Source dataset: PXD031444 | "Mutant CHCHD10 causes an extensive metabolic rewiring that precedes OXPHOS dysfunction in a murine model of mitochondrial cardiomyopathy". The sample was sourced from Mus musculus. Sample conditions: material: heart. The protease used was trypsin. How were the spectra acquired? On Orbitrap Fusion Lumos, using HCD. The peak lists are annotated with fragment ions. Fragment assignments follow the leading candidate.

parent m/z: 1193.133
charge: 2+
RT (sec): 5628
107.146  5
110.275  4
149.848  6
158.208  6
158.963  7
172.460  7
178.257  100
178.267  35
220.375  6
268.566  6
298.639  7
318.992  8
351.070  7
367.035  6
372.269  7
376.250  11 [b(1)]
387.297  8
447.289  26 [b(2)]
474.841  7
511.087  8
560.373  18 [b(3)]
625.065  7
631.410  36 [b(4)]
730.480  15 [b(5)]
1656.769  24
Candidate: [TMTpro]-AAIAVPSAPYDITC[Carbamidomethyl]LESFR
Estimated probability: 90%
Modified residues: a TMTpro tag on the N-terminus and carbamidomethylation on C14 | Calculated monoisotopic mass: 2384.2371 Da | Explained intensity: 28% | Bonds covered: 5 of 18 | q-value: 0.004 | Measured neutral mass: 2384.251 Da